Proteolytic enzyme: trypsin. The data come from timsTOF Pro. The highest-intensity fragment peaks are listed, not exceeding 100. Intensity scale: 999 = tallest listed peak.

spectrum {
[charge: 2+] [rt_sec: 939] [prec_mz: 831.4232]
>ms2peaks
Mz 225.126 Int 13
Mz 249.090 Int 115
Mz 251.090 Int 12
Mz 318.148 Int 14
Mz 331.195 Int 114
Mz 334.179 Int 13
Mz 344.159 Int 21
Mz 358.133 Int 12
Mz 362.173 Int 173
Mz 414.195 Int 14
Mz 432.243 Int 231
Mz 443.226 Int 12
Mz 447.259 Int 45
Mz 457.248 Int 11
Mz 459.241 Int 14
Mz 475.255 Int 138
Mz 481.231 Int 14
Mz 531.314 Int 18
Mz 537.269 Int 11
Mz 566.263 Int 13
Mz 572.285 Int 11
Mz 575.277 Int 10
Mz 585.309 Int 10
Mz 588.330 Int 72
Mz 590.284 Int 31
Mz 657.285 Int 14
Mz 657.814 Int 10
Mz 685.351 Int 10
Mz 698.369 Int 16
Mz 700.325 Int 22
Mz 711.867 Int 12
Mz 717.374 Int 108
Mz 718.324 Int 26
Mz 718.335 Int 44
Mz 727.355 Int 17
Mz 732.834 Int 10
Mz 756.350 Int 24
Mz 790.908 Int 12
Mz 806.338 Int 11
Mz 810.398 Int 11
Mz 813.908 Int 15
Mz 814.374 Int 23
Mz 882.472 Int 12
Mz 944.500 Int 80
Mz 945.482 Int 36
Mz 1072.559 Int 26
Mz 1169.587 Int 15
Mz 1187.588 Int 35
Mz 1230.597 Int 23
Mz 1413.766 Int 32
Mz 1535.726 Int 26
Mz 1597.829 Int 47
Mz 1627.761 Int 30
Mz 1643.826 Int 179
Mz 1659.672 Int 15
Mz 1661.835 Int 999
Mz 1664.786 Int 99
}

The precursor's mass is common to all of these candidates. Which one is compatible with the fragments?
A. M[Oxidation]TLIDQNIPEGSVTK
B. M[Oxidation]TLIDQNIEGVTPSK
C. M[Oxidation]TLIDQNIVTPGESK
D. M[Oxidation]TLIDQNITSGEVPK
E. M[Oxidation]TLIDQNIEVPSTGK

B. Number of matched b and y ions: 11 for A, 16 for B, 11 for C, 11 for D and 12 for E.

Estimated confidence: very strong
Fragment matches:
m/z 331.195: y3+
m/z 432.243: y4+
m/z 531.314: y5+
m/z 588.330: y6+
m/z 717.374: y7+
m/z 944.500: y9+
m/z 1072.559: y10+
m/z 1187.588: y11+
m/z 1413.766: y13+
m/z 249.090: b2+
m/z 362.173: b3+
m/z 475.255: b4+
m/z 590.284: b5+
m/z 718.335: b6+
m/z 945.482: b8+
m/z 1230.597: b11+
m/z 1169.587: y11-H2O+
m/z 698.369: y13-H2O++
m/z 344.159: b3-H2O+
m/z 457.248: b4-H2O+
m/z 700.325: b6-H2O+
m/z 814.374: b7-H2O+
m/z 334.179: a3+
m/z 447.259: a4+
m/z 1661.835: parent+
m/z 358.133: int DQN
m/z 414.195: int NIEG